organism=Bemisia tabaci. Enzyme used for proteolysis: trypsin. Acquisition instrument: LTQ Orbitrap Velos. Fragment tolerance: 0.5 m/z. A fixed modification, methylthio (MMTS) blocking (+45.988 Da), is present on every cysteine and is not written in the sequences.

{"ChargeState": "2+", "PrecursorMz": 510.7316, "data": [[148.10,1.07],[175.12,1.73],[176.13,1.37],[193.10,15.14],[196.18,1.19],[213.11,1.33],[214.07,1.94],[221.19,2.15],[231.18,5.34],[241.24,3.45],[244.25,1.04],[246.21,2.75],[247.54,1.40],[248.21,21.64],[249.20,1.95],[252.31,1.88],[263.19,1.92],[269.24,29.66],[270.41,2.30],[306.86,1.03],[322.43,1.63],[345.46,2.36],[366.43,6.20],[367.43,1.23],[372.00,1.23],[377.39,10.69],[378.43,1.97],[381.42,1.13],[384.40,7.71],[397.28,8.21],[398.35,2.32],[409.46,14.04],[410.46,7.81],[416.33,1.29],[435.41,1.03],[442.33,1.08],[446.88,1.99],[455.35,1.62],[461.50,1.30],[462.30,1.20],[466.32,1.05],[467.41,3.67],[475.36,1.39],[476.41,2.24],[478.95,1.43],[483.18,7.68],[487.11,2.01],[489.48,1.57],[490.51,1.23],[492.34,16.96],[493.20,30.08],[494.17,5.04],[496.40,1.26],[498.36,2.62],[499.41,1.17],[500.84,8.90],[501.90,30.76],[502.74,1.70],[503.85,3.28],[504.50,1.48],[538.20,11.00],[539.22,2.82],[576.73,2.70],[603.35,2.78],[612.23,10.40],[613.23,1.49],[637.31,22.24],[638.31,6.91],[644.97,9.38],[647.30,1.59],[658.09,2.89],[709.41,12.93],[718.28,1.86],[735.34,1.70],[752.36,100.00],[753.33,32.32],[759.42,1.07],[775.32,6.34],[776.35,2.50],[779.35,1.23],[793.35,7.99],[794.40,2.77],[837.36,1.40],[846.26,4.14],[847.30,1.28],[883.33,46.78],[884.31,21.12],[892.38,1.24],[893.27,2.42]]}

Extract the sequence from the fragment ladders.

The uncharged mass of the precursor at m/z 510.7316 (2+) is 1019.449 Da.

y-ion series, C-terminus onward, starting at 19.018 (water plus a proton):
y2 246.21: +227.19 = a gap, perhaps A + R, or K/Q + V, or L/I + N
y4 538.20: +291.99 = a gap, perhaps E + Y
y5 637.31: +99.11 = V
y6 752.36: +115.05 = D
y7 883.33: +130.97 = M
Difference between MH+ and the last y ion: 137.13 = H

b ions, from the N-terminus, starting at a proton (1.007):
b2 269.24: +268.23 = a gap, perhaps H + M
b4 483.18: +213.94 = a gap, perhaps D + V, or L/I + T
b5 612.23: +129.05 = E
b6 775.32: +163.09 = Y
b7 846.26: +70.94 = A
From the last b ion to the whole peptide (MH+, less water): 156.19 = R

matched_peptide = HMDVEYAR; calculated_mass = 1019.449 Da.

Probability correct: 0.99
Fragment annotation:
241.24	a2
246.21	y2
269.24	b2
483.18	b4
501.90	precursor-H2O++
538.20	y4
539.22	y4 isotope
612.23	b5
613.23	b5 isotope
637.31	y5
638.31	y5 isotope
752.36	y6
753.33	y6 isotope
775.32	b6
776.35	b6 isotope
846.26	b7
847.30	b7 isotope
883.33	y7
884.31	y7 isotope